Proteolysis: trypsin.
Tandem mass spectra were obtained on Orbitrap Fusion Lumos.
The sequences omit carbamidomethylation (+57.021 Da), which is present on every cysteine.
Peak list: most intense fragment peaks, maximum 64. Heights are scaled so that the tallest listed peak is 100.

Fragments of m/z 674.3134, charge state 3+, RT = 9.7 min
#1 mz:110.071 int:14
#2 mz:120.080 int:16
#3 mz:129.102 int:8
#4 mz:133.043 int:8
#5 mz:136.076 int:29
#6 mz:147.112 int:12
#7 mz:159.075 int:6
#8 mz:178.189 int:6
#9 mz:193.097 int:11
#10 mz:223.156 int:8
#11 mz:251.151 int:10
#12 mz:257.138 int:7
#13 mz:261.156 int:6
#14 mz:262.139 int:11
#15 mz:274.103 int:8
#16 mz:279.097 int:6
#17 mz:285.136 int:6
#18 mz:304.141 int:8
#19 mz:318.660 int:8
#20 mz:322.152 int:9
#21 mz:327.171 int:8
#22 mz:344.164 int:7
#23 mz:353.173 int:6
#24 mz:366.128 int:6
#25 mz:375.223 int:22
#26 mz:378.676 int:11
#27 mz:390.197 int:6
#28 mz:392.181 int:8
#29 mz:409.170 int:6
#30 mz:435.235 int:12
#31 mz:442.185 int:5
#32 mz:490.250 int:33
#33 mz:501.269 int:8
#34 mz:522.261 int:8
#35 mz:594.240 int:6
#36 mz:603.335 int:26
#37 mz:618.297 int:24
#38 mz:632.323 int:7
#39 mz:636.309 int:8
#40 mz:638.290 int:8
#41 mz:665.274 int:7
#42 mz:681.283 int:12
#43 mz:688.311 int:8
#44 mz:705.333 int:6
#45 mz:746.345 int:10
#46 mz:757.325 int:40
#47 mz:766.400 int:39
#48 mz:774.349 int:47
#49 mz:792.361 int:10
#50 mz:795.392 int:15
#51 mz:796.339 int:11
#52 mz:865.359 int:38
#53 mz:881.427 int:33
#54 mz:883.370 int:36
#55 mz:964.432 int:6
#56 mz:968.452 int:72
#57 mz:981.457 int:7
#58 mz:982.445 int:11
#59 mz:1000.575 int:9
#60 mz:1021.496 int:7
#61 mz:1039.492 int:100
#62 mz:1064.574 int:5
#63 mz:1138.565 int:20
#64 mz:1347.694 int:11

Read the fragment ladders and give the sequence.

The neutral mass is 2019.918 Da for the 3+ precursor at m/z 674.3134.

Take water plus a proton (19.018) as the start and read the y series from the C-terminus:
y1 147.112: +128.094 = K
y2 262.139: +115.027 = D
y3 375.223: +113.084 = L/I
y4 490.250: +115.027 = D
y5 603.335: +113.085 = L/I
y6 766.400: +163.065 = Y
y7 881.427: +115.027 = D
y8 968.452: +87.025 = S
y9 1039.492: +71.040 = A
y10 1138.565: +99.073 = V
Last y ion to whole peptide (MH+): 882.36 = a gap, not read here

b-ion series, N-terminus onward, starting at 1.007 (a proton):
b(n) 322.152: +321.145 = a gap, not read here
b(n) 435.235: +113.083 = L/I
b(n) 522.261: +87.026 = S
b(n) 636.309: +114.048 = N
b(n) 796.339: +160.030 = C(+57.02)
b(n) 883.370: +87.031 = S
b(n) 982.445: +99.075 = V

Result: {321.145}LSNCSVASDYLDLDK, incomplete where a mass is shown. Leu and Ile weigh the same, so both are written L.

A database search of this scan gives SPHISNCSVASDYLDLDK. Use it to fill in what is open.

- SPH: calculated 321.144, observed 321.145
Whole peptide: calculated 2019.921 Da, measured 2019.918.

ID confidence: confident, 99%
Interpreted peaks: 147.112 [y1] | 262.139 [y2] | 375.223 [y3] | 490.250 [y4] | 603.335 [y5] | 766.400 [y6] | 881.427 [y7] | 968.452 [y8] | 1039.492 [y9] | 1138.565 [y10] | 322.152 [b3] | 435.235 [b4] | 522.261 [b5] | 636.309 [b6] | 318.660 [b6^2+] | 796.339 [b7] | 883.370 [b8] | 442.185 [b8^2+] | 982.445 [b9] | 129.102 [y1-18] | 1021.496 [y9-18] | 304.141 [b3-18] | 618.297 [b6-18] | 865.359 [b8-18] | 964.432 [b9-18] | 159.075 [internal AS] | 223.156 [internal HI-28] | 251.151 [internal HI] | 274.103 [internal ASD] | 279.097 [internal DY] | 366.128 [internal SDY] | 392.181 [internal DYL] | 110.071 [immonium H] | 133.043 [immonium C(cam)] | 136.076 [immonium Y]